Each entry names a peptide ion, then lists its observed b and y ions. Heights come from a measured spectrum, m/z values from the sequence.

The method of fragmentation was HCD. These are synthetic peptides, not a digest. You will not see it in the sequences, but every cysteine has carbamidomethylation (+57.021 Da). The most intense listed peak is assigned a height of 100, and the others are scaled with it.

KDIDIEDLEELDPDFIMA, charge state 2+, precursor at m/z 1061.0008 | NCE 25
221.0954   38 y2
244.1292   1 b2
334.1795   12 y3
357.2133   5 b3
472.2402   6 b4
481.2479   3 y4
585.3243   18 b5
600.7852   3 b10^2
657.3272   2 b11^2
693.3276   46 y6
714.3668   13 b6
714.8406   14 b12^2
808.3546   22 y7
820.8805   28 b14^2
894.4147   100 b15^2
921.4387   4 y8
942.4778   23 b8
950.9567   53 b16^2
1016.4770   14 b17^2
1050.4812   8 y9
1071.5204   26 b9
1179.5238   2 y10
1200.5630   13 b10
1313.6471   30 b11
1428.6741   33 b12

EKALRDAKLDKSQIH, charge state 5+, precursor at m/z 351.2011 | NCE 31
156.0768   100 y1
242.6293   2 y4^2
269.1608   25 y2
280.8240   2 y7^3
306.6768   17 y5^2
323.5223   5 y8^3
329.1819   4 b3
347.2014   18 y9^3
364.1903   29 y6^2
392.7192   2 b7^2
397.2194   5 y3
420.7323   32 y7^2
437.5774   1 y11^3
475.2720   4 y12^3
484.2514   37 y4
484.7798   7 y8^2
498.9511   2 y13^3
520.2984   2 y9^2
612.3464   13 y5
727.3734   13 y6
840.4574   2 y7

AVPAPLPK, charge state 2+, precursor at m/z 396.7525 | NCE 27
147.1128   100 y1
171.1128   18 b2
244.1656   19 y2
268.1656   12 b3
311.6998   50 y6^2
454.3024   32 y4
525.3395   10 y5
622.3923   32 y6
646.3923   13 b7

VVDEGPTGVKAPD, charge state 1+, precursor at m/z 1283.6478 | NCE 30
231.0975   9 y2
430.2296   25 y4
755.3570   24 b8
784.4199   7 y8
841.4414   15 y9
854.4254   38 b9
970.4840   13 y10
982.5204   11 b10
1053.5575   100 b11

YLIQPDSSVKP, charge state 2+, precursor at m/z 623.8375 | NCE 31
116.0706   14 y1
244.1656   16 y2
277.1547   100 b2
343.2340   2 y3
365.1925   3 y7^2
390.2387   13 b3
430.2660   2 y4
517.2980   7 y5
518.2973   7 b4
632.3250   4 y6
729.3777   81 y7
730.3770   19 b6
857.4363   14 y8
970.5204   36 y9
1083.6045   4 y10

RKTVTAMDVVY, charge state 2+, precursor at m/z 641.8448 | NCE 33
182.0812   27 y1
281.1496   21 y2
329.2057   2 b6^2
394.7260   3 b7^2
452.2395   100 b8^2
485.3195   5 b4
501.7737   31 b9^2
551.3079   3 b10^2
586.3671   5 b5
657.4042   7 b6
788.4447   7 b7
903.4717   97 b8
1002.5401   51 b9
1101.6085   9 b10

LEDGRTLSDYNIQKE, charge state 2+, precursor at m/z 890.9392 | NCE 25
148.0604   9 y1
276.1554   100 y2
404.2140   30 y3
517.2980   12 y4
631.3409   14 y5
632.7938   41 b11^2
689.3359   21 b12^2
712.3624   68 y12^2
753.3652   14 b13^2
769.8759   33 y13^2
785.4152   12 b7
794.4043   36 y6
817.4127   40 b14^2
987.4742   72 b9
1150.5375   19 b10
1264.5804   47 b11
1377.6644   62 b12
1505.7230   55 b13

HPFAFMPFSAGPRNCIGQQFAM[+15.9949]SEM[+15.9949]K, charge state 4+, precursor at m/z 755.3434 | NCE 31
147.1128   14 y1
235.1190   84 b2
294.1482   27 y2
329.1328   3 y5^2
364.6513   6 y6^2
382.1874   6 b3
414.6967   20 b7^2
423.1908   5 y3
438.1855   9 y7^2
453.2245   8 b4
488.2309   5 b8^2
502.2148   3 y8^2
510.2228   28 y4
531.7469   5 b9^2
567.2655   7 b10^2
595.7762   4 b11^2
600.2929   46 b5
657.2582   23 y5
715.3366   14 b19^3
728.2953   50 y6
731.3334   100 b6
779.3746   6 b14^2
859.3900   27 b15^2
875.3638   48 y7
915.9320   20 b16^2
944.4427   25 b17^2
975.4545   11 b8
1003.4223   14 y8
1008.4720   13 b18^2
1022.4559   8 y18^2
1072.5013   9 b19^2
1188.5023   7 y10

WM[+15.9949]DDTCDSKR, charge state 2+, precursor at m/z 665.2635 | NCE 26
175.1190   16 y1
334.1220   24 b2
390.2459   16 y3
449.1489   4 b3
505.2729   4 y4
564.1759   10 b4
572.2239   29 y9^2
766.3512   25 y6
881.3782   20 y7
940.2811   6 b7
996.4051   100 y8
1143.4406   16 y9

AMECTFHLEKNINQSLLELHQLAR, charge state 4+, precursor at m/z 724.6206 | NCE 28
175.1190   12 y1
203.0849   55 b2
246.1561   6 y2
312.6824   18 y5^2
332.1275   13 b3
359.2401   12 y3
369.2245   26 y6^2
433.7458   4 y7^2
487.2987   31 y4
490.2878   5 y8^2
492.1581   3 b4
546.8298   4 y9^2
590.3458   13 y10^2
593.0075   7 y15^3
624.3576   33 y5
636.0217   7 y16^3
654.3751   11 y11^2
673.7164   10 y17^3
681.3025   12 b11^2
711.3966   39 y12^2
719.4026   31 y18^3
737.4417   12 y6
737.8445   8 b12^2
767.9387   11 y13^2
768.4255   28 y19^3
802.1080   25 y20^3
824.9601   15 y14^2
846.4140   5 b21^3
855.4516   54 y21^3
866.4843   19 y7
877.3331   4 b7
898.4658   100 y22^3
942.1459   6 y23^3
979.5684   15 y8
1010.0709   5 y17^2
1078.6003   4 y18^2
1080.0166   8 b18^2
1119.4598   7 b9
1179.6844   5 y10

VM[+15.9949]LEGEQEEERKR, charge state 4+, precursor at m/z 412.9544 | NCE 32
175.1190   58 y1
230.1611   18 y3^2
247.1111   100 b2
294.6824   37 y4^2
303.2139   11 y2
359.2037   45 y5^2
360.1952   57 b3
423.7250   93 y6^2
459.3150   3 y3
487.7543   100 y7^2
489.2378   17 b4
517.2474   2 y12^3
546.2592   17 b5
552.2756   7 y8^2
580.7864   24 y9^2
588.3576   3 y4
645.3077   12 y10^2
675.3018   3 b6
701.8497   1 y11^2
717.4002   1 y5

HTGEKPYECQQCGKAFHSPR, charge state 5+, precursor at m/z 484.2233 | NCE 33
175.1190   26 y1
180.1055   5 y3^2
239.1139   35 b2
248.6350   14 y4^2
272.1717   40 y2
277.1401   2 b5^2
296.1353   4 b3
322.1692   4 y5^2
325.6665   6 b6^2
357.6877   11 y6^2
359.2037   100 y3
421.7352   8 y7^2
425.1779   17 b4
450.2459   29 y8^2
471.7194   16 b8^2
492.5592   3 y12^3
496.2627   39 y4
530.2613   55 y9^2
551.7347   22 b9^2
553.2729   16 b5
589.9279   3 y14^3
592.2594   6 b15^3
594.2905   7 y10^2
615.7640   12 b10^2
622.2787   8 y15^3
641.2822   14 b16^3
643.3311   22 y5
658.3198   6 y11^2
679.7933   5 b11^2
714.3682   29 y6
738.3351   8 y12^2
802.8564   5 y13^2
942.4316   3 b8

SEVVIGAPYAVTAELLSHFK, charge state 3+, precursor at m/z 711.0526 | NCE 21
217.0819   15 b2
316.1503   31 b3
415.2187   31 b4
528.3028   17 b5
656.3614   2 b7
738.3983   20 y13^2
773.9169   16 y14^2
802.4276   100 y15^2
858.9696   83 y16^2
908.5038   44 y17^2
958.0380   10 y18^2

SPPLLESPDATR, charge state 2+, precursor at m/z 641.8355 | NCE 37
175.1190   14 y1
185.0921   36 b2
276.1666   3 y2
282.1448   22 b3
347.2037   40 y3
395.2289   12 b4
462.2307   2 y4
508.3130   4 b5
549.7931   6 y10^2
559.2834   18 y5
598.3195   22 y11^2
637.3555   3 b6
646.3155   45 y6
775.3581   41 y7
888.4421   48 y8
1001.5262   22 y9
1098.5790   100 y10